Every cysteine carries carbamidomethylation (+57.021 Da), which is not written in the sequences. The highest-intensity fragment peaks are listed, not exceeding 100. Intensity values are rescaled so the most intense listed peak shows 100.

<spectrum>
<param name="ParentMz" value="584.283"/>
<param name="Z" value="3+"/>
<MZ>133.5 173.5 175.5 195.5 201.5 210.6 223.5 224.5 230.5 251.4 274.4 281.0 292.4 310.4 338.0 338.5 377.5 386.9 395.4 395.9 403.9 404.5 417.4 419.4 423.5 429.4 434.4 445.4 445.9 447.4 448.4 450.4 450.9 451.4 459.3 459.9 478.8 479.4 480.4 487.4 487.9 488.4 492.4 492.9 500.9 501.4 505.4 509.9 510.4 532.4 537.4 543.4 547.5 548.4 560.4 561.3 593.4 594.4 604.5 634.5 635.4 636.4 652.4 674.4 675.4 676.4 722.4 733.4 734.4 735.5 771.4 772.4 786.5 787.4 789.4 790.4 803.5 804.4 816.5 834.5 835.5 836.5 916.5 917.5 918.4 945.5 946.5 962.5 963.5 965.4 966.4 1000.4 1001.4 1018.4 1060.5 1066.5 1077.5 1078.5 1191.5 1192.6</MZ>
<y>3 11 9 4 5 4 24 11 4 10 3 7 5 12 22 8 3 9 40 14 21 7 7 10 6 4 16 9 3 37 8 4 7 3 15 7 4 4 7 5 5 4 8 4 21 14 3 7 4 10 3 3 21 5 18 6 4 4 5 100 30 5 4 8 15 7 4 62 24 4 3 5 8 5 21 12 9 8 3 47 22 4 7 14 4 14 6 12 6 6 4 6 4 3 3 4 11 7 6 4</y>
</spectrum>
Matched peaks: 434.4 -> y3 +CVR | 547.5 -> y4 +L | 634.5 -> y5 +S | 733.4 -> y6 +V | 834.5 -> y7 +T | 962.5 -> y8 +Q | 1077.5 -> y9 +D | 310.4 -> b3 +HGD | 447.4 -> b4 +H | 560.4 -> b5 +L | 674.4 -> b6 +N | 338.0 -> b6(2+) | 789.4 -> b7 +D | 395.4 -> b7(2+) | 917.5 -> b8 +Q | 459.3 -> b8(2+) | 1018.4 -> b9 +T | 509.9 -> b9(2+) | 500.9 -> b9-H2O(2+) | 532.4 -> a5 | 448.4 -> b4 13C | 548.4 -> y4 13C | 561.3 -> b5 13C | 635.4 -> y5 13C | 734.4 -> y6 13C | 790.4 -> b7 13C | 835.5 -> y7 13C | 918.4 -> b8 13C | 963.5 -> y8 13C | 1078.5 -> y9 13C
Best match: HGDHLNDQTVSLCVR
Assignment confidence: very high
Next best: nothing close
Calculated mass: 1749.8217 Da
Matched intensity: 58%
Bond coverage: 10 of 14
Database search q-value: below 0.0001
Measured neutral mass: 1749.827 Da
Stretches of unproven order: H1-D3, C13-R15

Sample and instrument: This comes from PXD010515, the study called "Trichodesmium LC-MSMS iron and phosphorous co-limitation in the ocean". Sample: Trichodesmium erythraeum IMS101. The sample: strain: IMS101. Digested with trypsin. Measurements were performed with Orbitrap Fusion as the instrument. The fragment scans are low resolution (about ±0.5 m/z).